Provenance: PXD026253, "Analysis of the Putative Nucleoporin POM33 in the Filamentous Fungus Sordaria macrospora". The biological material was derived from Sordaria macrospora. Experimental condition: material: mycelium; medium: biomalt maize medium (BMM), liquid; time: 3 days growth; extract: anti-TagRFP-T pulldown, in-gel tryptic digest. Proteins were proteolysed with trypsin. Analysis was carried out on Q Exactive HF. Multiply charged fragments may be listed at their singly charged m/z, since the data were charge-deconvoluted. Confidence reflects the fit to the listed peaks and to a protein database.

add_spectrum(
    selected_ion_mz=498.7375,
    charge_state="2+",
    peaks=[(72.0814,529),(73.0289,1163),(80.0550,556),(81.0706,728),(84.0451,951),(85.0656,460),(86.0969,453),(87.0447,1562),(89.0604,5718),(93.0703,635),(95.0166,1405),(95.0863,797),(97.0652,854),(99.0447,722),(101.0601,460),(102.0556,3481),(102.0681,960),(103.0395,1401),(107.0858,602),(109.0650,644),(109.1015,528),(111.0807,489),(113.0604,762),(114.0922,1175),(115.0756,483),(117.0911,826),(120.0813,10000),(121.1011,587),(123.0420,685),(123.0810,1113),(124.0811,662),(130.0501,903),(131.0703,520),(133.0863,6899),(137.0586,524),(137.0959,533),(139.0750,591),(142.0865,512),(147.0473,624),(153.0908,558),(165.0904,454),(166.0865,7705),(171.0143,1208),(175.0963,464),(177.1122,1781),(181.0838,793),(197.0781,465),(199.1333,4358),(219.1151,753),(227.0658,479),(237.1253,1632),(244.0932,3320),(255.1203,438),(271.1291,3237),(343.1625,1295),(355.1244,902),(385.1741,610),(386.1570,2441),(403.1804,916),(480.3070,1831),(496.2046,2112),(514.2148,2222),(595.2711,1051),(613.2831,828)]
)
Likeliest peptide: [Formyl]-LEDQVFAF
Match confidence: probable
Competing matches: none in contention
Mods: formylation on the N-terminus
Molecular formula: C47H65N9O15
Intensity explained: 43%
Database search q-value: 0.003
Species: Sordaria macrospora
Residues whose order the peaks leave open: none
Ion assignments:
- V immonium, 72.0814
- E-H2O immonium, 84.0451
- L/I immonium, 86.0969
- E immonium, 102.0556
- a1, 114.0922
- F immonium, 120.0813
- b1, 142.0865
- y1, 166.0865
- y2-H2O, 219.1151
- y2, 237.1253
- b2, 271.1291
- int. DQV, 343.1625
- b3, 386.1570
- b4-H2O, 496.2046
- b4, 514.2148
- b5-H2O, 595.2711
- b5, 613.2831